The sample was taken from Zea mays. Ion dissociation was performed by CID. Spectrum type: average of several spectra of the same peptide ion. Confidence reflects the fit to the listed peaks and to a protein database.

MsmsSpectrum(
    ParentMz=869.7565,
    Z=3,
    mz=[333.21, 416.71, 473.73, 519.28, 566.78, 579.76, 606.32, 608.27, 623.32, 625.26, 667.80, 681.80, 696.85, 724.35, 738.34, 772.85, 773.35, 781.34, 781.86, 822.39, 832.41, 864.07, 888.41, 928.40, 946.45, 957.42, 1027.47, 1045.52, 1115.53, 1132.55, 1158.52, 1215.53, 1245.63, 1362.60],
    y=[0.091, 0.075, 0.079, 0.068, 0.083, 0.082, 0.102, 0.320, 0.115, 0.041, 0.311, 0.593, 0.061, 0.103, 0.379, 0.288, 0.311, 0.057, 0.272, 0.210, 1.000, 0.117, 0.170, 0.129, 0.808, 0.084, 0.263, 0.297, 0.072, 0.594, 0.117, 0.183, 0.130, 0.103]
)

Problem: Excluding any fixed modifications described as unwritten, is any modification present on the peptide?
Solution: Nope.

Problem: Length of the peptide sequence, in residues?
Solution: 23 amino acid residues.

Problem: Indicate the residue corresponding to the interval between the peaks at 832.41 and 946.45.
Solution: The distance between the peaks is 114.04, which fits the residue mass of asparagine (N), 114.04.

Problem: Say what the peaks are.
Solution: 333.21: y3 +SVK, 519.28: y4 +W, 606.32: y5 +S, 832.41: y7 +PE, 416.71: y7++, 946.45: y8 +N, 473.73: y8++, 1045.52: y9 +V, 1132.55: y10 +S, 566.78: y10++, 1245.63: y11 +I, 623.32: y11++, 696.85: y12++ +F, 781.34: b7, 928.40: b8 +F, 1027.47: b9 +V, 1158.52: b10 +M, 579.76: b10++, 1215.53: b11 +G, 608.27: b11++, 1362.60: b12 +F, 681.80: b12++, 738.34: b13++ +I, 781.86: b14++ +S, 888.41: b16++ +VN, 1115.53: y10-NH3, 772.85: b14-H2O++, 773.35: b14-NH3++, 822.39: b15-H2O++, 864.07: p-NH3+++

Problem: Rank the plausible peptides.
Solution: IAEQHSDFVMGFISVNPESWSVK (prob. 99%)

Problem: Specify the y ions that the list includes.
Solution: y3, y4, y5, y7, y8, y9, y10, y11 and y12.